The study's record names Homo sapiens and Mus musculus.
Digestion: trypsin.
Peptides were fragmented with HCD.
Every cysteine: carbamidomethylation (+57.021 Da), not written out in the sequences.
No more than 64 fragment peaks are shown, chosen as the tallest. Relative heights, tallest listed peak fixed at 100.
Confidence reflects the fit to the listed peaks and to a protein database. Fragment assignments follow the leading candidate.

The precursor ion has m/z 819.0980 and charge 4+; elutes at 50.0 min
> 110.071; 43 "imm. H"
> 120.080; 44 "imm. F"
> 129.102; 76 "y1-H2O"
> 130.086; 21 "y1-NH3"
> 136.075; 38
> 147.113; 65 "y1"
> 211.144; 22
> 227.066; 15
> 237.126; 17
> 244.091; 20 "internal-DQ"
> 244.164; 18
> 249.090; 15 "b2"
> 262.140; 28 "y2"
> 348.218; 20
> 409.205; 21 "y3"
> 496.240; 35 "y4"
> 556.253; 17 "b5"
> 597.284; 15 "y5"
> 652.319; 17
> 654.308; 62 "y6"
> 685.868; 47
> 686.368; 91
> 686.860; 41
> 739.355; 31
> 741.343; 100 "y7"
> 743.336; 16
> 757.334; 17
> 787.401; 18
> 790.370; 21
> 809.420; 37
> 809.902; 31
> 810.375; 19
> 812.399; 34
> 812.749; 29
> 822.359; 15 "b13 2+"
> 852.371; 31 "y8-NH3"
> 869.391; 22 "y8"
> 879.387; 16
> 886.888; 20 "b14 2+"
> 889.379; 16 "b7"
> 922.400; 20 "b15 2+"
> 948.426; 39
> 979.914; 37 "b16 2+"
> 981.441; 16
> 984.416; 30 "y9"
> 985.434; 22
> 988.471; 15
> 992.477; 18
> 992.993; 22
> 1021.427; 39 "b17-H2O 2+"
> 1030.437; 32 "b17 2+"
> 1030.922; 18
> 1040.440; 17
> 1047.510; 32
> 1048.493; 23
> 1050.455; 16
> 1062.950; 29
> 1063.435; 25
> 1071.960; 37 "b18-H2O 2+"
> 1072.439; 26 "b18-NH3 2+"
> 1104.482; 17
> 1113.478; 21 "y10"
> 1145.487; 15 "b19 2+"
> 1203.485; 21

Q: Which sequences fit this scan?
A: M(+15.99)TVAHM(+15.99)WFDNQIHEADTTEDQSGTSFDK
Confidence: 0.99

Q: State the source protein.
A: Sodium/potassium-transporting ATPase subunit alpha-3 (ATP1A3, P13637, Homo sapiens), residues 376 to 403 (other genes whose proteins hold it: 1).